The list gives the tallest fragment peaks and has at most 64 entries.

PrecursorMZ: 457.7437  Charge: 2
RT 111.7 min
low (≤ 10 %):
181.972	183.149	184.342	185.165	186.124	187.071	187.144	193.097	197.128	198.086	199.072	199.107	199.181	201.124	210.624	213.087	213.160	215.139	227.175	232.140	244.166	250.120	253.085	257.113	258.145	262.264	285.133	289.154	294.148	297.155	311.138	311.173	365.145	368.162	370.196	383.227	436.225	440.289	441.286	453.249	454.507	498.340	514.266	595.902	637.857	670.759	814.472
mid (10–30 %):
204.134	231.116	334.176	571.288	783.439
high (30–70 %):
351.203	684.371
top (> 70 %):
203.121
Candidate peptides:
  MVLGYFGK (prob. 99%)
Molecular formula: C44H67N9O10S; Theoretical neutral mass: 913.4732 Da; Share of listed intensity explained: 67%; Protein match: Oxaloacetate decarboxylase, alpha subunit (oadA, Q8KE56); Location: 378-385; Order not shown by the fragments: G7-K8
Assignments: 204.134 y_2, 351.203 y_3, 514.266 y_4, 571.288 y_5, 684.371 y_6, 783.439 y_7, 231.116 b_2, 186.124 y_2-H2O, 334.176 y_3-NH3, 203.121 a_2, 185.165 internal VL-CO, 213.160 internal VL, 311.138 internal YF, 368.162 internal GYF

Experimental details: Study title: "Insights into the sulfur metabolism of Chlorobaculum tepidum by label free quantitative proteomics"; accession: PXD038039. The sample analysed here came from Chlorobaculum tepidum TLS. Experimental condition: material: whole cell lysate; time: 40 hours post incubation. Protease for the digest: trypsin. The peptide ions were fragmented by HCD.